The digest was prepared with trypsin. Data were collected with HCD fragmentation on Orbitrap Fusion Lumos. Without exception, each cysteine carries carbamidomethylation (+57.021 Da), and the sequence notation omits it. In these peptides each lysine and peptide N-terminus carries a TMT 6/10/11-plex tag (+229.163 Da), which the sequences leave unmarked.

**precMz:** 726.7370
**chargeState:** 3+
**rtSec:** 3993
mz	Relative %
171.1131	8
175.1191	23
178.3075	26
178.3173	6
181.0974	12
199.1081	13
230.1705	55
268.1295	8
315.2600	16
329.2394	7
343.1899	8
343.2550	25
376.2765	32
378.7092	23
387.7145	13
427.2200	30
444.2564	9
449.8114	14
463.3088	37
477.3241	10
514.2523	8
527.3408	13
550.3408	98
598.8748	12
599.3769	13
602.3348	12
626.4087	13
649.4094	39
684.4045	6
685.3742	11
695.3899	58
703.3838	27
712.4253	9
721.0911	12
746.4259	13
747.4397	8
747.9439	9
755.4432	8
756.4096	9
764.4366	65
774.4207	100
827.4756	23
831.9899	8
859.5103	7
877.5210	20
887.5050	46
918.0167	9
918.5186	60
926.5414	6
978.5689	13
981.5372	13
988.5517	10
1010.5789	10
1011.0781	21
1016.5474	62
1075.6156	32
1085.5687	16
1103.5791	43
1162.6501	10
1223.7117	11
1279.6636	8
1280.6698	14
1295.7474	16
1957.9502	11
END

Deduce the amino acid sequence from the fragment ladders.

Converting the precursor at m/z 726.7370 (3+) to neutral mass gives 2177.189 Da.

y ions, from the C-terminus, starting at water plus a proton (19.018):
y1 376.2765: +357.2587 = K(+229.16)
y2 463.3088: +87.0323 = S
y3 550.3408: +87.0320 = S
y4 649.4094: +99.0686 = V
y5 764.4366: +115.0272 = D
y6 877.5210: +113.0844 = L/I
y7 978.5689: +101.0479 = T
y8 1075.6156: +97.0467 = P
y9 1162.6501: +87.0345 = S
Intact peptide (MH+) less the final y ion: 1015.55 = a gap of unknown composition

b series, N-terminal residue first, counted from a proton (1.007):
b1 329.2394: +328.2321 = V with the terminal +229.16
b? 602.3348: +273.0954 = tentatively C(+57.02) + L/I, or S + W, order unknown
b? 703.3838: +101.0490 = T
b? 774.4207: +71.0369 = A
b? 887.5050: +113.0843 = L/I
b? 1016.5474: +129.0424 = E
b? 1103.5791: +87.0317 = S

Together the steps give V[273.0954 Da]TALESPTLDVSSK, with each open stretch written as its mass. Any L could be I.

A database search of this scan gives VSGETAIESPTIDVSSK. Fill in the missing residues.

SGE weighs 273.096, for the gap of 273.0954.
Its calculated mass is 2177.183 Da, and the precursor gives 2177.189.

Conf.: 99%
Ion assignments:
* 171.1131 = int PT-CO
* 181.0974 = int PT-H2O
* 199.1081 = int PT
* 230.1705 = whole tag
* 329.2394 = b1
* 376.2765 = y1
* 427.2200 = int IESP
* 463.3088 = y2
* 550.3408 = y3
* 602.3348 = b4
* 649.4094 = y4
* 685.3742 = b5-H2O
* 703.3838 = b5
* 746.4259 = y5-H2O
* 756.4096 = b6-H2O
* 764.4366 = y5
* 774.4207 = b6
* 859.5103 = y6-H2O
* 877.5210 = y6
* 887.5050 = b7
* 978.5689 = y7
* 988.5517 = a8
* 1016.5474 = b8
* 1075.6156 = y8
* 1085.5687 = b9-H2O
* 1103.5791 = b9
* 1162.6501 = y9